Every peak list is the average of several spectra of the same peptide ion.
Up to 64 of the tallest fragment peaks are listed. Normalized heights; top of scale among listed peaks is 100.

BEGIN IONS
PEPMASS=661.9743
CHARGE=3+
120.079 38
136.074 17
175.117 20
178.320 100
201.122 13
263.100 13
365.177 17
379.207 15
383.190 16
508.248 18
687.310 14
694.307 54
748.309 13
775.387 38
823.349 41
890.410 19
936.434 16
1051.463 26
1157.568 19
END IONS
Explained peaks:
imm(F)	120.079
y(1)	175.117
FD internal	263.100
y(3)	379.207
y(4)	508.248
b(7)	687.310
y(6)	694.307
y(7)	823.349
y(8)	936.434
y(9)	1051.463
Proposed sequence: TGADVGWVFDLEGEEGFR
P(correct): 0.90
Modifications: none
Bonds covered: 8 of 17
From protein: Shikimate kinase 1 (aroK, P0A6D7)
Protein positions: 43-60
Organism: Escherichia coli
Residues the ladder does not order: T1-W7, V8-F9, G13-E14, G16-F17

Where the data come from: The sample was taken from Escherichia coli. Frag. method: HCD.